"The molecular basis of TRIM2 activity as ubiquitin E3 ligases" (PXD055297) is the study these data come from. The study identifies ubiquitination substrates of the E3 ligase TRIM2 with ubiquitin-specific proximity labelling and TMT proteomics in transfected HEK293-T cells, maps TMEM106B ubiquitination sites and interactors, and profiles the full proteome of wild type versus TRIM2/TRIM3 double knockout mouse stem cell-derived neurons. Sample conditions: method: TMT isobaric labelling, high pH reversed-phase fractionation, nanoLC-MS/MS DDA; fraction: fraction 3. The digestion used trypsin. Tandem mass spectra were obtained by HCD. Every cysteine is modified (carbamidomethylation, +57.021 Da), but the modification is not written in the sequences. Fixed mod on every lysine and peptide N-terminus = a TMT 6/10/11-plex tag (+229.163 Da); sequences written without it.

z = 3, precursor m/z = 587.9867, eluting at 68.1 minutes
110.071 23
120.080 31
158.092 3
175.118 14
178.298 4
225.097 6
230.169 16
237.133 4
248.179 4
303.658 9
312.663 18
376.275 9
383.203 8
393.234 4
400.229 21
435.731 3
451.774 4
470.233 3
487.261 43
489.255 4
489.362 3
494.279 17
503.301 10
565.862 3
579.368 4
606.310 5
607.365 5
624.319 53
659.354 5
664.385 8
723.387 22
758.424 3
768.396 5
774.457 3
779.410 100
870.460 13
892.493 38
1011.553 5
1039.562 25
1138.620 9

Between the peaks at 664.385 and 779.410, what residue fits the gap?
The gap amounts to 115.025; the matching residue is aspartate (D) at residue mass 115.027.

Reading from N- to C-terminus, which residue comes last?
Residue: arginine (R).

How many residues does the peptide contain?
It has 13 residues.

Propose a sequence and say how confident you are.
YTIGDIFVHSPQR
Posterior probability: 99%

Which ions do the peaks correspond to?
ion	m/z
imm. H	110.071
imm. F	120.080
y(1)-NH3	158.092
y(1)	175.118
internal HS	225.097
tag ion	230.169
internal VH	237.133
y(5)-H2O²⁺	303.658
y(5)²⁺	312.663
y(3)-NH3	383.203
b(1)	393.234
y(3)	400.229
y(7)²⁺	435.731
y(4)-NH3	470.233
y(4)	487.261
b(2)	494.279
a(3)	579.368
y(5)-H2O	606.310
b(3)	607.365
y(5)	624.319
b(4)	664.385
y(6)	723.387
b(5)	779.410
y(7)	870.460
b(6)	892.493
b(7)	1039.562
b(8)	1138.620